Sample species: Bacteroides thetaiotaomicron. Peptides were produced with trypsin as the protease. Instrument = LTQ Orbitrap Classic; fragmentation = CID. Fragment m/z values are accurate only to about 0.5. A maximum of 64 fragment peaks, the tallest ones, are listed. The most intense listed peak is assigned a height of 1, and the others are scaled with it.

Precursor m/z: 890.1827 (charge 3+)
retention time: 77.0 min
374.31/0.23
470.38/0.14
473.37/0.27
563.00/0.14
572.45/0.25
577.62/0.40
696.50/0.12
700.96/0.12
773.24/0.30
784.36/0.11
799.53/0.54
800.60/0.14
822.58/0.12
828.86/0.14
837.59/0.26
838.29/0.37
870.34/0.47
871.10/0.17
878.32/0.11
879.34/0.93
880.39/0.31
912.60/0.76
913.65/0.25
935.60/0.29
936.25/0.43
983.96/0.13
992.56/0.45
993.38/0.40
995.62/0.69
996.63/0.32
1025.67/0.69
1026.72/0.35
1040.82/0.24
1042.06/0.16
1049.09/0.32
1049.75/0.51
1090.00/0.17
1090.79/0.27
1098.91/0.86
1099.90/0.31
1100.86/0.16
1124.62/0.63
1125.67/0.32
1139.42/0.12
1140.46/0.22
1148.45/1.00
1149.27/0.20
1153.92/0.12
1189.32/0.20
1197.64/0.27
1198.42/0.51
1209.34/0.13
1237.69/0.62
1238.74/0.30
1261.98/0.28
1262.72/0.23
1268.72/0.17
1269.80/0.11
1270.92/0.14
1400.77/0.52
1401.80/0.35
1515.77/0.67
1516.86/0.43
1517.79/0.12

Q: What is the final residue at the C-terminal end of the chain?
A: The residue is lysine (K).

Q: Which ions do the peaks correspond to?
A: [(374.31, "y3"), (473.37, "y4"), (572.45, "y5"), (799.53, "y7"), (912.60, "y8"), (1025.67, "y9"), (1153.92, "y10"), (577.62, "y10^2+"), (1268.72, "y11"), (773.24, "y13^2+"), (837.59, "y14^2+"), (470.38, "b4"), (696.50, "b6"), (995.62, "b9"), (1124.62, "b10"), (563.00, "b10^2+"), (1237.69, "b11"), (1400.77, "b12"), (700.96, "b12^2+"), (1515.77, "b13"), (822.58, "b14^2+"), (879.34, "b15^2+"), (935.60, "b16^2+"), (992.56, "b17^2+"), (1049.09, "b18^2+"), (1098.91, "b19^2+"), (1148.45, "b20^2+"), (1197.64, "b21^2+"), (1261.98, "b22^2+"), (800.60, "y7 iso1"), (913.65, "y8 iso1"), (996.63, "b9 iso1"), (1026.72, "y9 iso1"), (1125.67, "b10 iso1"), (1238.74, "b11 iso1"), (1269.80, "y11 iso1"), (1401.80, "b12 iso1"), (1516.86, "b13 iso1")]

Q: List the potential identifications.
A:
- SLIRPELADELYDKILNIVVVQK | confident, 99%

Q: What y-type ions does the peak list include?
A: y3, y4, y5, y7, y8, y9, y10, y11, y13 and y14.

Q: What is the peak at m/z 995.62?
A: For m/z 995.62, the assignment is b9: the first 9 residues (SLIRPELAD), charge 1+.